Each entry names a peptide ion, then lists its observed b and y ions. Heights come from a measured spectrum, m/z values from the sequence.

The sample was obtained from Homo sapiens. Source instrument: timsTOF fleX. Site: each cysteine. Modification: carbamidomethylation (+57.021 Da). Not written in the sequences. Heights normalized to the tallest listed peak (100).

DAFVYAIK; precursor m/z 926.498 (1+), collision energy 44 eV
- 667.309 [100] b6
- 494.297 [87] y4
- 433.208 [71] b4
- 334.140 [65] b3
- 596.271 [61] b5

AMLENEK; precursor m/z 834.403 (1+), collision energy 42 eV
- 390.198 [100] y3
- 559.254 [74] b5
- 445.212 [69] b4
- 763.365 [60] y6
- 688.297 [56] b6
- 632.325 [53] y5
- 519.241 [52] y4

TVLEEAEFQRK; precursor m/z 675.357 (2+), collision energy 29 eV
- 643.330 [100] b6
- 707.383 [47] y5
- 572.293 [43] b5
- 907.463 [38] y7
- 578.341 [34] y4
- 1036.506 [20] y8
- 778.421 [9] y6
- 1149.590 [8] y9
- 1248.658 [8] y10

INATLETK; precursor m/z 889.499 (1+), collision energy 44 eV
- 591.335 [100] y5
- 513.303 [88] b5
- 642.346 [85] b6
- 490.287 [82] y4
- 377.203 [81] y3
- 743.393 [75] b7
- 662.372 [57] y6
- 400.219 [55] b4
- 776.415 [27] y7

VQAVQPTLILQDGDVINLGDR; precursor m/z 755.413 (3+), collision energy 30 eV
- 574.294 [100] y5
- 601.294 [86] y11^2
- 347.167 [80] y3
- 934.000 [61] y17^2
- 724.399 [60] b7
- 398.240 [57] b4
- 950.567 [55] b9
- 526.298 [52] b5
- 1306.737 [50] b12
- 1019.052 [48] y19^2
- 837.483 [43] b8
- 687.378 [38] y6
- 958.495 [29] y9
- 1314.665 [21] y12
- 228.134 [20] b2
- 1201.581 [11] y11
- 1073.522 [9] y10

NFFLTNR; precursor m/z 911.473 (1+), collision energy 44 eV
- 650.362 [100] y5
- 409.187 [90] b3
- 623.319 [86] b5
- 503.294 [62] y4
- 797.430 [11] y6

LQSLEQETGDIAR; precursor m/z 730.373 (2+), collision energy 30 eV
- 242.150 [100] b2
- 329.182 [94] b3
- 761.379 [90] y7
- 1131.564 [81] y10
- 571.309 [74] b5
- 531.289 [73] y5
- 1218.596 [71] y11
- 1018.480 [68] y9
- 889.437 [67] y8
- 699.367 [62] b6
- 929.457 [62] b8
- 986.479 [62] b9
- 632.336 [58] y6
- 1101.506 [43] b10
- 1214.590 [33] b11
- 442.266 [32] b4
- 828.410 [13] b7

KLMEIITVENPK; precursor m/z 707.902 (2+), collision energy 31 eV
- 687.367 [100] y6
- 615.353 [75] b5
- 487.251 [74] y4
- 1042.578 [51] y9
- 800.451 [46] y7
- 913.535 [15] y8